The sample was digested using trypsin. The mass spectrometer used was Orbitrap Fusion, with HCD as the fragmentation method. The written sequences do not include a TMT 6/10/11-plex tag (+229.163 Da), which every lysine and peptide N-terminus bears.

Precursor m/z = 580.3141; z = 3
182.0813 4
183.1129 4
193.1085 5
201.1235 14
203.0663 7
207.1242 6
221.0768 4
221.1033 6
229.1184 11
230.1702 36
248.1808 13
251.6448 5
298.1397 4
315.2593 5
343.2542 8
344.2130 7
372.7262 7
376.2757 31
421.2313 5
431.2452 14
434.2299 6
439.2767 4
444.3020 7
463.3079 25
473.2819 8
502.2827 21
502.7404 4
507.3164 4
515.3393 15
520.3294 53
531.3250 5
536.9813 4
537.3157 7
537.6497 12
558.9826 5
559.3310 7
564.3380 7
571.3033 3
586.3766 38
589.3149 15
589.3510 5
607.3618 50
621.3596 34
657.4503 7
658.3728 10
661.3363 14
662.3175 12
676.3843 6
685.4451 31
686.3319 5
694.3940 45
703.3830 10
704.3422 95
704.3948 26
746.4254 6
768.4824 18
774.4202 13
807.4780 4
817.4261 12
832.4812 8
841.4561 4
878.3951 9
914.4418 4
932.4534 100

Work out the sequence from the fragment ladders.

Precursor m/z 580.3141, charge 3+, neutral mass 1737.920 Da.

y-ion series, C-terminus onward, starting at 19.018 (water plus a proton):
y1 376.2757: +357.2579 = K(+229.16)
y2 463.3079: +87.0322 = S
y3 520.3294: +57.0215 = G
y4 607.3618: +87.0324 = S
y5 694.3940: +87.0322 = S
y6 807.4780: +113.0840 = L/I
Last y ion to whole peptide (MH+): 931.45 = an unread stretch

b ladder as read from the N-terminus, with a proton (1.007) as the base:
b1 344.2130: +343.2057 = N with the terminal +229.16
b2 431.2452: +87.0322 = S
b3 502.2827: +71.0375 = A
b4 589.3149: +87.0322 = S
b5 704.3422: +115.0273 = D
b6 817.4261: +113.0839 = L/I
b7 932.4534: +115.0273 = D

Match: NSASDLDLSSGSK, calculated mass 1737.915 Da. Caveat: nothing in these steps tells L from I.

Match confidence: 0.99
Fragment ions: 183.1129 [int(LS-H2O)] | 201.1235 [int(LS)] | 203.0663 [int(SD)] | 229.1184 [int(DL)] | 230.1702 [cleaved tag] | 344.2130 [b1] | 376.2757 [y1] | 431.2452 [b2] | 463.3079 [y2] | 502.2827 [b3] | 520.3294 [y3] | 571.3033 [b4-H2O] | 589.3149 [b4] | 589.3510 [y4-H2O] | 607.3618 [y4] | 676.3843 [y5-H2O] | 686.3319 [b5-H2O] | 694.3940 [y5] | 704.3422 [b5] | 807.4780 [y6] | 817.4261 [b6] | 914.4418 [b7-H2O] | 932.4534 [b7]
Likely co-fragmented peptide: ITAAVM[+15.9949]HM[+15.9949]GGMK/3 at m/z 579.65, with 444.3020 [b2] | 507.3164 [y2] | 515.3393 [b3] | 564.3380 [y3] | 586.3766 [b4] | 621.3596 [y4] | 685.4451 [b5] | 832.4812 [b6]